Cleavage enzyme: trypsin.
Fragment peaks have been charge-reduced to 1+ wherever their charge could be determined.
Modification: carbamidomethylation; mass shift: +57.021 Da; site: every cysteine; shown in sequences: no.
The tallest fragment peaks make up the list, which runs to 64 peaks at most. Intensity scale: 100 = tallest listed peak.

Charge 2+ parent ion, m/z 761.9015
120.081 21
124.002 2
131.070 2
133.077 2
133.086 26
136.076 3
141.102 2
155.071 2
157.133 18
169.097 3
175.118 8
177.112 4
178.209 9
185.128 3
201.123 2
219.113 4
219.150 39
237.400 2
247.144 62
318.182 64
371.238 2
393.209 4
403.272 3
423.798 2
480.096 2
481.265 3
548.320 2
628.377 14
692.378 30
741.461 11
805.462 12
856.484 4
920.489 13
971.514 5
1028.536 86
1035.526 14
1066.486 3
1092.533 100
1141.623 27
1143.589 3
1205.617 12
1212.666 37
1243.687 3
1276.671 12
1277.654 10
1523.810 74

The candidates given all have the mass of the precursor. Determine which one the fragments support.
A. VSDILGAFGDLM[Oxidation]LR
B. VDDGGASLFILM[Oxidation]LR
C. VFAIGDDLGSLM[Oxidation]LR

Choose C, VFAIGDDLGSLM[Oxidation]LR.

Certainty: confident
Fragment matches:
mz,ion
175.118,y1
548.320,y4
692.378,y6
805.462,y7
920.489,y8
1035.526,y9
1092.533,y10
1205.617,y11
1276.671,y12
247.144,b2
318.182,b3
371.238,y3-CH4SO
628.377,y6-CH4SO
741.461,y7-CH4SO
971.514,y9-CH4SO
1028.536,y10-CH4SO
1141.623,y11-CH4SO
1212.666,y12-CH4SO
219.150,a2
157.133,AI-CO internal
185.128,AI internal
201.123,SL internal
219.113,FA internal
120.081,immonium F